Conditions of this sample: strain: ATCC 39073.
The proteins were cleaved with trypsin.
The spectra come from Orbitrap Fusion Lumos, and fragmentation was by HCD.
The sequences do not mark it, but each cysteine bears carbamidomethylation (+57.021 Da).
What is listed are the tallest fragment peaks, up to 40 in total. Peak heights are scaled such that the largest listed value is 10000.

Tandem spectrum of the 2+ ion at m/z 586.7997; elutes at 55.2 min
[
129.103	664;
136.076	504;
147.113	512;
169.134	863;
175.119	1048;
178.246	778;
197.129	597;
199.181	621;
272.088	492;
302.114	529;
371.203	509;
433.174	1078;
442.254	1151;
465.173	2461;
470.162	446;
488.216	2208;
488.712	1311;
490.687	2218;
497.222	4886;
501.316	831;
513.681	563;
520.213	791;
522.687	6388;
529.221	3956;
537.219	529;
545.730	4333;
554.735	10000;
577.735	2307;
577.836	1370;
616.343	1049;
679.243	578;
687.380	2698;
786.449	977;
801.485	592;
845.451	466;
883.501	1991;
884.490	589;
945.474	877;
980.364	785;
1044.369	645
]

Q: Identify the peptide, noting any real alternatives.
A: {"SSDPVADLVNR": "99%"}

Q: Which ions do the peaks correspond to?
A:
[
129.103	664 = ?;
136.076	504 = ?;
147.113	512 = ?;
169.134	863 = ?;
175.119	1048 = y1;
178.246	778 = ?;
197.129	597 = ?;
199.181	621 = ?;
272.088	492 = b3-H2O;
302.114	529 = ?;
371.203	509 = y3-NH3;
433.174	1078 = ?;
442.254	1151 = y8²⁺;
465.173	2461 = ?;
470.162	446 = ?;
488.216	2208 = ?;
488.712	1311 = ?;
490.687	2218 = ?;
497.222	4886 = ?;
501.316	831 = y4;
513.681	563 = ?;
520.213	791 = ?;
522.687	6388 = ?;
529.221	3956 = ?;
537.219	529 = ?;
545.730	4333 = ?;
554.735	10000 = ?;
577.735	2307 = ?;
577.836	1370 = ?;
616.343	1049 = y5;
679.243	578 = ?;
687.380	2698 = y6;
786.449	977 = y7;
801.485	592 = ?;
845.451	466 = ?;
883.501	1991 = y8;
884.490	589 = ?;
945.474	877 = ?;
980.364	785 = ?;
1044.369	645 = ?
]

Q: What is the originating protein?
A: SLH domain-containing protein (Moth_0188, Q2RM16), residues 33 to 43 (shared; other genes: 2).